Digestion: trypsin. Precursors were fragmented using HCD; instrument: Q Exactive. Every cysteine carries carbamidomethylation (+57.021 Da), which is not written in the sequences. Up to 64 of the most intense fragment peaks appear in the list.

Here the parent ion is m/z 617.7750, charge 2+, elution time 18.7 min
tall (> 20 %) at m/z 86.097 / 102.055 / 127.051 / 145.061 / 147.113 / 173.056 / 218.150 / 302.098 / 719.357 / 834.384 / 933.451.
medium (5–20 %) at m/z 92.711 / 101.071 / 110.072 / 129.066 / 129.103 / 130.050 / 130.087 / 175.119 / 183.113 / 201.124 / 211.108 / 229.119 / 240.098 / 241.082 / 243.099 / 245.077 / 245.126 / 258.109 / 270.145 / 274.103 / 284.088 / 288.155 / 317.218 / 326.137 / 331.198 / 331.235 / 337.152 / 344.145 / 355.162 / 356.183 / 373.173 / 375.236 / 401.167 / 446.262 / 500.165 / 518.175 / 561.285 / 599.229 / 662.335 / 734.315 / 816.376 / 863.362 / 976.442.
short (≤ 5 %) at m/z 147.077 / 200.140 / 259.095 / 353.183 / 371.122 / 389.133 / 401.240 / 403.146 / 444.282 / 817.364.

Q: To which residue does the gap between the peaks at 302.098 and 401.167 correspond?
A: A residue mass of 99.068, that of valine (V), matches the observed gap of 99.069.

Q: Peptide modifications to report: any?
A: No modifications to list.

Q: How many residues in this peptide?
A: 12 residues.

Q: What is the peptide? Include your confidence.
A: GDEVDGTDEVAK
Certainty: confident

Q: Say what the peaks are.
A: 147.113: y1, 218.150: y2, 317.218: y3, 446.262: y4, 561.285: y5, 662.335: y6, 719.357: y7, 834.384: y8, 933.451: y9, 173.056: b2, 302.098: b3, 401.167: b4, 129.103: y1-H2O, 130.087: y1-NH3, 200.140: y2-H2O, 201.124: y2-NH3, 816.376: y8-H2O, 817.364: y8-NH3, 284.088: b3-H2O, 145.061: a2, 274.103: a3, 373.173: a4, 211.108: internal EV-H2O, 229.119: internal EV, 245.077: internal DE, 326.137: internal DEV-H2O, 344.145: internal DEV, 389.133: internal DGTD, 403.146: internal GTDE, 102.055: imm(E)

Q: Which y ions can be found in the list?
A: y1, y2, y3, y4, y5, y6, y7, y8 and y9.

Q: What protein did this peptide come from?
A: Poly [ADP-ribose] polymerase 1 (Parp1, P11103), residues 210 to 221.

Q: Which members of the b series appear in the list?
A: b2, b3 and b4.

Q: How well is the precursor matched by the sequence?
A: Using the theoretical m/z of 617.7753, one obtains an error of -0.5 ppm.